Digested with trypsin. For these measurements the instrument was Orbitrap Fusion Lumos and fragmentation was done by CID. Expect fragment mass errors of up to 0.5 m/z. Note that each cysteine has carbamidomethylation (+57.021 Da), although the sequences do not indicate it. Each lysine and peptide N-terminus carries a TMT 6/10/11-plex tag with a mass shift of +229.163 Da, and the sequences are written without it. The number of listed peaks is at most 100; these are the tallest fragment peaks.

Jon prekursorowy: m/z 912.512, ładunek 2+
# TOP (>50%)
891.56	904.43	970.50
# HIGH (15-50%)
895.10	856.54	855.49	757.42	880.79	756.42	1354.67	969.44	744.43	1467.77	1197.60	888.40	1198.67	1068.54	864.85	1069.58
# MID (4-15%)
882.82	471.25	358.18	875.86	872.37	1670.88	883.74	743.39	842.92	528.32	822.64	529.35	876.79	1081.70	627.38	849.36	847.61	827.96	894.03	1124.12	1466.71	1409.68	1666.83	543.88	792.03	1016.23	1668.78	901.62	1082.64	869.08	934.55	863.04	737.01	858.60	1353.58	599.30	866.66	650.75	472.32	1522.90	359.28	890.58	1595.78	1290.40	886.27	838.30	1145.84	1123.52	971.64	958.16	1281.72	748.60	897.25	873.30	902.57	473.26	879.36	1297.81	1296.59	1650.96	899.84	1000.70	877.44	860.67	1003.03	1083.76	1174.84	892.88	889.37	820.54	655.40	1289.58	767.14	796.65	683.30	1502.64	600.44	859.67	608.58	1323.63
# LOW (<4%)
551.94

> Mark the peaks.
743.39 [y6+] | 872.37 [y7+] | 969.44 [y8+] | 1068.54 [y9+] | 1197.60 [y10+] | 1296.59 [y11+] | 1353.58 [y12+] | 1466.71 [y13+] | 358.18 [b1+] | 471.25 [b2+] | 528.32 [b3+] | 627.38 [b4+] | 756.42 [b5+] | 855.49 [b6+] | 1081.70 [b8+] | 655.40 [y5-NH3+] | 934.55 [b7-H2O+] | 904.43 [precursor-NH3++] | 873.30 [y7+ iso1] | 1082.64 [b8+ iso1] | 1198.67 [y10+ iso1]

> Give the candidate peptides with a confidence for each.
QLGVEVPEAQQLQR, 0.99

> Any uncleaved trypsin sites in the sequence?
No.

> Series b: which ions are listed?
b1, b2, b3, b4, b5, b6 and b8.